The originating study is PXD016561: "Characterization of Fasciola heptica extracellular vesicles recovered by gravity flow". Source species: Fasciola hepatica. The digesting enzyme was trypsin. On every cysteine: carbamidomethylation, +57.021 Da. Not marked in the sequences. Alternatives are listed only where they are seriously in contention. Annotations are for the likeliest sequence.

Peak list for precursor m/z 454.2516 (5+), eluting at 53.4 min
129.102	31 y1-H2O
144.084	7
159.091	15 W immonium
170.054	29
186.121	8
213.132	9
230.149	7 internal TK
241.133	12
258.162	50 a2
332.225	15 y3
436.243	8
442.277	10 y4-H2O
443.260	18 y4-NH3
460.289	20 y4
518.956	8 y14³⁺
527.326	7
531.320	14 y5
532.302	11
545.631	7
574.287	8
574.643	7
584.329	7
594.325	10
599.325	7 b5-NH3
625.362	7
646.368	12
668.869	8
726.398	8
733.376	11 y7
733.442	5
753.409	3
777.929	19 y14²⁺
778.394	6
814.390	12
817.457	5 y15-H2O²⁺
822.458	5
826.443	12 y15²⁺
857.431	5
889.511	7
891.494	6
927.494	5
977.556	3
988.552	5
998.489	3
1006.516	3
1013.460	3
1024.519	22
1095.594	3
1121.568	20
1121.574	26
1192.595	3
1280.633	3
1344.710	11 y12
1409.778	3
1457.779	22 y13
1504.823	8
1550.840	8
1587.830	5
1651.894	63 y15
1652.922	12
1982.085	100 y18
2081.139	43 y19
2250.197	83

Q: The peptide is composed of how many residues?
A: Residue count: 20.

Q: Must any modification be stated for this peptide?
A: No modification to report.

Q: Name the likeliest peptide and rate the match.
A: WVTTKPPLTRPAWSDAQGKK 0.99

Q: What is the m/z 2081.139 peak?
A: Assignment for m/z 2081.139: y19, i.e. the last 19 residues (VTTKPPLTRPAWSDAQGKK), charge 1+.